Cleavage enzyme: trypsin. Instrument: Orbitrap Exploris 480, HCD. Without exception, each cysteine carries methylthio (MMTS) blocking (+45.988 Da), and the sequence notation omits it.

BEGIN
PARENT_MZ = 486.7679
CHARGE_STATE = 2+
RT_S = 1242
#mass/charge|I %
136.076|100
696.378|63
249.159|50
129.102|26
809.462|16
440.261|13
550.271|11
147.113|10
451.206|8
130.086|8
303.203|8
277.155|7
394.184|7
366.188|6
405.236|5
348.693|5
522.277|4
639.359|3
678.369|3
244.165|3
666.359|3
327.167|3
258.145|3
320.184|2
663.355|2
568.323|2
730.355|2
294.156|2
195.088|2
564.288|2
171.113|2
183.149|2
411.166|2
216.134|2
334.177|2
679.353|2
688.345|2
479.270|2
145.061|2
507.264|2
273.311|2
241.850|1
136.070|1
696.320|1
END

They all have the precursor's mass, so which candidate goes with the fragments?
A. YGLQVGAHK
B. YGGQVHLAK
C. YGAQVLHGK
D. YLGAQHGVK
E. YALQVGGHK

D, sequence YLGAQHGVK. Matching b and y ions: 6 for A, 3 for B, 3 for C, 12 for D and 3 for E.

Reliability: 99%
Annotated peaks: 129.102 is y1-H2O, 130.086 is y1-NH3, 136.076 is immonium Y, 147.113 is y1, 171.113 is internal-LG, 195.088 is internal-HG, 249.159 is a2, 277.155 is b2, 294.156 is internal-HGV, 303.203 is y3, 320.184 is y6 2+, 334.177 is b3, 348.693 is y7 2+, 394.184 is internal-GAQH, 405.236 is y8 2+, 440.261 is y4, 568.323 is y5, 639.359 is y6, 679.353 is y7-NH3, 696.378 is y7, 809.462 is y8